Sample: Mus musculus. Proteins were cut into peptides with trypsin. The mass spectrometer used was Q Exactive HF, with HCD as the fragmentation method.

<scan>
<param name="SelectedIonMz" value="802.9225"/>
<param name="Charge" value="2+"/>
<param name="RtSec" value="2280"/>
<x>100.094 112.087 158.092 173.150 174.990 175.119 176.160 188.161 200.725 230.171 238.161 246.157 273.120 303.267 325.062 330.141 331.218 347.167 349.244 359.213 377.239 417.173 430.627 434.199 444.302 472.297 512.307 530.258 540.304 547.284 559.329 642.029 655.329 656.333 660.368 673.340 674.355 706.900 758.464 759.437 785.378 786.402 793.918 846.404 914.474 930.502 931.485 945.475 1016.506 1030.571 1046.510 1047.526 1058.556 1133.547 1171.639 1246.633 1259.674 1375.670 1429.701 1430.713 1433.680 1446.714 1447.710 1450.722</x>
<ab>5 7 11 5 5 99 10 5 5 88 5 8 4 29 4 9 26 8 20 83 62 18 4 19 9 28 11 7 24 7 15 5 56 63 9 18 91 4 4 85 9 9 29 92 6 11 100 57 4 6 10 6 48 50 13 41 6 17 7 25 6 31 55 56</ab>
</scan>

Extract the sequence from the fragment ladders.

Precursor m/z 802.9225, charge 2+, neutral mass 1603.830 Da.

y series (read from the C-terminus; start 19.018, water plus a proton):
y1 175.119: +156.101 = R
y3 347.167: +172.048 = a gap, perhaps D + G
y4 434.199: +87.032 = S
y5 547.284: +113.085 = L/I
y6 660.368: +113.084 = L/I
y7 759.437: +99.069 = V
y9 931.485: +172.048 = a gap, perhaps D + G
y10 1046.510: +115.025 = D
y11 1133.547: +87.037 = S
y12 1246.633: +113.086 = L/I
The gap from the last y ion to the whole peptide (MH+) is 358.20, which corresponds to E with the terminal +229.16

b series, reading in from the N-terminus, initial value a proton (1.007):
b1 359.213: +358.206 = E with the terminal +229.16
b2 472.297: +113.084 = L/I
b3 559.329: +87.032 = S
b4 674.355: +115.026 = D
b6 846.404: +172.049 = a gap, perhaps D + G
b7 945.475: +99.071 = V
b8 1058.556: +113.081 = L/I
b9 1171.639: +113.083 = L/I
b(n) 1430.713: +259.074 = an open gap
From the final b ion to the full peptide (MH+, water subtracted): 156.11 = R

Partial sequence: [+229.1629]-ELSD[172.049]VLLS[172.048]R. L stands for leucine or isoleucine, which have the same mass.

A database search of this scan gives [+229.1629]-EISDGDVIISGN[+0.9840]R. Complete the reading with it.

- GD: calculated 172.048, observed 172.049
- GN[+0.9840]: calculated 172.048, observed 172.048
Total: 1603.826 Da calculated, 1603.830 Da from the precursor.

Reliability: very strong, 99%
Marked peaks: 175.12 -> y(1) | 347.17 -> y(3) | 434.20 -> y(4) | 547.28 -> y(5) | 660.37 -> y(6) | 759.44 -> y(7) | 931.49 -> y(9) | 1046.51 -> y(10) | 1133.55 -> y(11) | 1246.63 -> y(12) | 359.21 -> b(1) | 472.30 -> b(2) | 559.33 -> b(3) | 674.36 -> b(4) | 846.40 -> b(6) | 945.48 -> b(7) | 1058.56 -> b(8) | 1171.64 -> b(9) | 1430.71 -> b(12) | 158.09 -> y(1)-NH3 | 273.12 -> y(2)-NH3 | 330.14 -> y(3)-NH3 | 417.17 -> y(4)-NH3 | 530.26 -> y(5)-NH3 | 331.22 -> a(1) | 444.30 -> a(2) | 793.92 -> precursor-H2O++ | 112.09 -> imm(R-NH3) | 230.17 -> tag ion